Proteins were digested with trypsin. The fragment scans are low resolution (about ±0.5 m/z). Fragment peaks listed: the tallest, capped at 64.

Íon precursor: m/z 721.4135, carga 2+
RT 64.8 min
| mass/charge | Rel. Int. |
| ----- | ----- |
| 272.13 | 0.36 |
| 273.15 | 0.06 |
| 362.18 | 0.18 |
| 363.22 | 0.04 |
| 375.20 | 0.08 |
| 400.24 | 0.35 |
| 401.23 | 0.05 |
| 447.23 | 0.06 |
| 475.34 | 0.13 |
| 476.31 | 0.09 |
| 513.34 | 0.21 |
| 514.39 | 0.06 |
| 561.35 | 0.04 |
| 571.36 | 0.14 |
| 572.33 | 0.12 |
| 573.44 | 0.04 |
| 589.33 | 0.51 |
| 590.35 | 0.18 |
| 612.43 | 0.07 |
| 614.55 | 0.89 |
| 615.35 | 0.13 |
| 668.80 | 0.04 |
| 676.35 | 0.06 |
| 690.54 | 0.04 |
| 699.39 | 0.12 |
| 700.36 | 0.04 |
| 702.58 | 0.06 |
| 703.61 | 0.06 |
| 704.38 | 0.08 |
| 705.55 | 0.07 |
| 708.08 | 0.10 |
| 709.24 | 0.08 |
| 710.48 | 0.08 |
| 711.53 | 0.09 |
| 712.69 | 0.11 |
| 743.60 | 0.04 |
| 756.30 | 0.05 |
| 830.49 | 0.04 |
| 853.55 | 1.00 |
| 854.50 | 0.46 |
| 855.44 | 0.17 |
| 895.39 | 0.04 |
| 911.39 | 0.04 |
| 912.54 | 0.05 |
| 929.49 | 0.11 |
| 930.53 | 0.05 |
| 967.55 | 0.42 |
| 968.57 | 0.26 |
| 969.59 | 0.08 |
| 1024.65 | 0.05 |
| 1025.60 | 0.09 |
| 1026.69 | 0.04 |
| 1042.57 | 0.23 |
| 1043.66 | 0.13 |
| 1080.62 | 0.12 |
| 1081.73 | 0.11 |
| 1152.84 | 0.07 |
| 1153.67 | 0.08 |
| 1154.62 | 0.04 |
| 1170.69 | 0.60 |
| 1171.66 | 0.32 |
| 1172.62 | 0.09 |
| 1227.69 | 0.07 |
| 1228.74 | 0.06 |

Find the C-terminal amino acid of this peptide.
Arginine [R].

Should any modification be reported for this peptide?
The answer is no.

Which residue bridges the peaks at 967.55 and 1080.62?
The gap amounts to 113.07; the matching residue is leucine or isoleucine (L/I) at residue mass 113.08.

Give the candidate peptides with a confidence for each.
1) TIFINPGSVLQPR (very high, 99%)

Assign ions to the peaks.
- 853.55: y8
- 614.55: y11^2
- 1170.69: b11
- 589.33: b5
- 854.50: y8 13C
- 967.55: y9
- 272.13: y2
- 400.24: y3
- 1171.66: b11 13C
- 968.57: y9 13C
- 1042.57: b10
- 513.34: y4
- 590.35: b5 13C
- 362.18: b3
- 571.36: b5-H2O
- 1043.66: b10 13C
- 475.34: b4
- 699.39: y6
- 1080.62: y10
- 929.49: b9
- 712.69: parent-H2O^2
- 1025.60: b10-NH3
- 1153.67: b11-NH3
- 612.43: y5
- 1227.69: y11
- 514.39: y4 13C
- 1228.74: y11 13C
- 447.23: a4
- 930.53: b9 13C
- 1024.65: b10-H2O
- 401.23: y3 13C
- 912.54: b9-NH3
- 756.30: y7
- 561.35: a5
- 1026.69: b10-NH3 13C
- 1154.62: b11-NH3 13C
- 700.36: y6 13C
- 830.49: b8
- 363.22: b3 13C

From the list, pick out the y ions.
y2, y3, y4, y5, y6, y7, y8, y9, y10 and y11.

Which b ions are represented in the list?
b3, b4, b5, b8, b9, b10 and b11.

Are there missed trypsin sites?
No site was missed.

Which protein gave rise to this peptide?
Phosphoesterase (WA45_10975, A0AAN2PW34, Streptococcus agalactiae), residues 122 to 134 (shared; other genes: 3).